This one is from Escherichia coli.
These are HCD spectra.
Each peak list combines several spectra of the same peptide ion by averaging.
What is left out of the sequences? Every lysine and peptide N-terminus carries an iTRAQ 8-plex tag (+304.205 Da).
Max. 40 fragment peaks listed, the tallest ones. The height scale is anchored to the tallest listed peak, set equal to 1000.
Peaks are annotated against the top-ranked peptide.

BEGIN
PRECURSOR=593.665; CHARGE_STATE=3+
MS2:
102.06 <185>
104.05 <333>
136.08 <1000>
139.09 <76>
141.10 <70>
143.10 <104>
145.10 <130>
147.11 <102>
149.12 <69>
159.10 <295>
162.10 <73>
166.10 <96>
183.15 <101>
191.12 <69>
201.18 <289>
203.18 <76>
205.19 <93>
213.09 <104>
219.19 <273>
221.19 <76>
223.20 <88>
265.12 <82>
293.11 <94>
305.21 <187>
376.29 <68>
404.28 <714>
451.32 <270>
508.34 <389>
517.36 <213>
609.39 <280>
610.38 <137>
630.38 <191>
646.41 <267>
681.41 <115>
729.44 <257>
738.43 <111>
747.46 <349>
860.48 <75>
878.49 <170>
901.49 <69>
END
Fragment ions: {"y1": 451.32, "y2": 508.34, "y3": 609.39, "y4": 738.43, "y5": 901.49, "b1": 404.28, "b2": 517.36, "b3": 646.41, "b4": 747.46, "b5": 878.49, "b4-H2O": 729.44, "b5-H2O": 860.48, "a1": 376.29, "internal-YE-CO": 265.12, "internal-YE": 293.11, "imm. E": 102.06, "imm. M": 104.05, "imm. Y": 136.08, "intact tag": 305.21, "y3 M+1": 610.38}
Match: VIETMYETGK
Conf.: very strong, 99%
Modified residues: only the fixed ones
Chemical formula: C65[13C]14H131N17[15N]2O24S
Calculated monoisotopic mass: 1777.9745 Da
Matched intensity: 68%
Bond coverage: 9 of 9
Residues the ladder does not order: none